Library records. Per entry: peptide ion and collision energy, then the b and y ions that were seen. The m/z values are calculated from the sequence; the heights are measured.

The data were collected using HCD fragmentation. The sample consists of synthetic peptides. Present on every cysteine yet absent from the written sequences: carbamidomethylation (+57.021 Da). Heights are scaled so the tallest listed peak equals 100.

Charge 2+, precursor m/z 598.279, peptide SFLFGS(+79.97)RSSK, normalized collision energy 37
147.113 19 y1
234.145 6 y2
235.108 100 b2
321.177 3 y3
348.192 13 b3
477.278 4 y4
848.366 7 y7
961.450 3 y8

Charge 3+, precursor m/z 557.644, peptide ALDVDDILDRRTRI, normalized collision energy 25
185.128 71 b2
300.155 57 b3
351.230 100 y5++
521.828 29 y8++
579.341 29 y9++
636.855 14 y10++
686.389 29 y11++
743.902 86 y12++

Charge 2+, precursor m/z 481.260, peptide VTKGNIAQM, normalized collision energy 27
150.058 98 y1
201.123 19 b2
278.117 43 y2
307.187 11 b6++
329.218 13 b3
342.706 25 b7++
349.154 12 y3
406.735 15 b8++
431.726 4 y8++
500.283 18 b5
613.367 75 b6
684.404 100 b7
761.397 32 y7
812.462 43 b8
862.445 32 y8

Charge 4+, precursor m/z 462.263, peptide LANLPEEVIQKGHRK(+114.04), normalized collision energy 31
185.128 14 b2
261.156 2 y1
299.171 26 b3
306.172 1 y4++
360.553 2 y8+++
370.220 4 y5++
412.255 10 b4
417.257 2 y2
434.249 6 y6++
478.932 40 y11+++
490.791 24 y7++
509.308 3 b5
516.627 3 y12+++
540.325 19 y8++
554.316 6 y3
604.847 30 y9++
611.337 19 y4
638.351 3 b6
669.368 25 y10++
717.894 100 y11++
739.432 13 y5
767.393 3 b7
774.436 7 y12++
867.491 9 y6
980.575 4 y7
1079.643 1 y8

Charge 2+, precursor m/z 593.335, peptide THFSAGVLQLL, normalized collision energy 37
132.102 12 y1
239.114 26 b2
245.186 22 y2
350.674 3 b7++
386.182 22 b3
407.216 2 b8++
473.214 7 b4
544.251 7 b5
601.273 44 b6
700.341 100 b7
813.425 28 b8
941.484 15 b9